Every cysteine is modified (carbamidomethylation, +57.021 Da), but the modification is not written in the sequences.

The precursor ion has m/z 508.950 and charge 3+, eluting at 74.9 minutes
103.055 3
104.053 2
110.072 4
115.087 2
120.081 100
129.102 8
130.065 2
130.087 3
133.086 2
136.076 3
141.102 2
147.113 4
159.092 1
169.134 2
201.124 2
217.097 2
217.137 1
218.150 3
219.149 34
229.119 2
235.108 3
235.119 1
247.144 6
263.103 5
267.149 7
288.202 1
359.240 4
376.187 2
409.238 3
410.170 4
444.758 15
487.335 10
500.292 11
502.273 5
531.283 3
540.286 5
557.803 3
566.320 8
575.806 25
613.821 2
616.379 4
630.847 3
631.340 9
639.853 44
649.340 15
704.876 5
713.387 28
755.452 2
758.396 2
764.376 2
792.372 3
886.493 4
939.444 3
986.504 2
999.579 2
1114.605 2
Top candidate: VFFDLMREIRAK
ID confidence: almost certain, 99%
Formula: C70H113N19O17S | Theoretical neutral mass: 1523.8283 Da | Bonds covered: 7 of 11 | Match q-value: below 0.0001 | From protein: Ras-related protein Ral-B (Ralb, Q9JIW9) | Residues: 168-179 | Taxon: Mus musculus | Residues whose order the peaks leave open: D4-R7, I9-R10
Peak labels:
104.053 immonium M
120.081 immonium F
129.102 y1-H2O
130.087 y1-NH3
147.113 y1
201.124 y2-NH3
218.150 y2
219.149 a2
229.119 DL internal
235.108 FD-CO internal
247.144 b2
263.103 FD internal
376.187 FDL internal
410.170 FFD internal
487.335 y4
500.292 y8-NH3++
557.803 y9-NH3++
566.320 y9++
616.379 y5
630.847 y10-H2O++
631.340 y10-NH3++
639.853 y10++
704.876 y11-NH3++
713.387 y11++
755.452 y6-NH3
886.493 y7-NH3
999.579 y8-NH3
1114.605 y9-NH3

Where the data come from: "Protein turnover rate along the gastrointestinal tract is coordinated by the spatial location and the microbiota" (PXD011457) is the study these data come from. Taxon: Mus musculus. The sample: fraction: SAX fraction pH 3. Proteins were cut into peptides with trypsin. Peptide fragmentation: HCD.